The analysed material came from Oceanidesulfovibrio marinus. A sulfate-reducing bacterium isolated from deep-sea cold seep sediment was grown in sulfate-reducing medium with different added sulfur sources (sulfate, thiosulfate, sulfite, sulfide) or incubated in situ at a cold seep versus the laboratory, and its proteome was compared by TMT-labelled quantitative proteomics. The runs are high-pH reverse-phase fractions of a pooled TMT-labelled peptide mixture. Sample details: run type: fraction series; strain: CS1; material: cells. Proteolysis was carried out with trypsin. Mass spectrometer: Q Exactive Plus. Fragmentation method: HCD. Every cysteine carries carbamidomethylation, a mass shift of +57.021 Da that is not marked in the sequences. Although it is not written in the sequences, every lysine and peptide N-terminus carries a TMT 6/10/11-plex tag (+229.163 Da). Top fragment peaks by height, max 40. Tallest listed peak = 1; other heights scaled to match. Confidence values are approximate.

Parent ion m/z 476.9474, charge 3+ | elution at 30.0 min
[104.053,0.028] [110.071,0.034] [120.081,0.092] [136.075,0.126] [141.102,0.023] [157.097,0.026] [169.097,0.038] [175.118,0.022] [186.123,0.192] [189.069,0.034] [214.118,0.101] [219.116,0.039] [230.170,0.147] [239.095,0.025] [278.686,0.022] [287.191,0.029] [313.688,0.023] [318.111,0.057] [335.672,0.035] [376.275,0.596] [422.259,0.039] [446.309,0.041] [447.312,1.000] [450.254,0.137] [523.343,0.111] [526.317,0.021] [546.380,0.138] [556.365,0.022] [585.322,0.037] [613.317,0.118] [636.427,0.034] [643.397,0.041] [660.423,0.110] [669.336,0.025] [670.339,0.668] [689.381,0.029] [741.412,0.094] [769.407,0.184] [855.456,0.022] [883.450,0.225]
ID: GYYGVNVAK
Match confidence: 99%
Modifications: only the fixed ones
Monoisotopic mass: 1427.8178 Da
Error: +1.8 ppm
Backbone bonds with an ion: 8 of 8
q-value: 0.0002
Residues the ladder does not order: none
Labelled peaks: 136.075 imm Y, 157.097 int. GV, 186.123 int. VN-CO, 214.118 int. VN, 230.170 whole tag, 287.191 b(1), 376.275 y(1), 422.259 a(2), 447.312 y(2), 450.254 b(2), 546.380 y(3), 585.322 a(3), 613.317 b(3), 643.397 y(4)-NH3, 660.423 y(4), 670.339 b(4), 741.412 a(5), 769.407 b(5), 855.456 a(6), 883.450 b(6)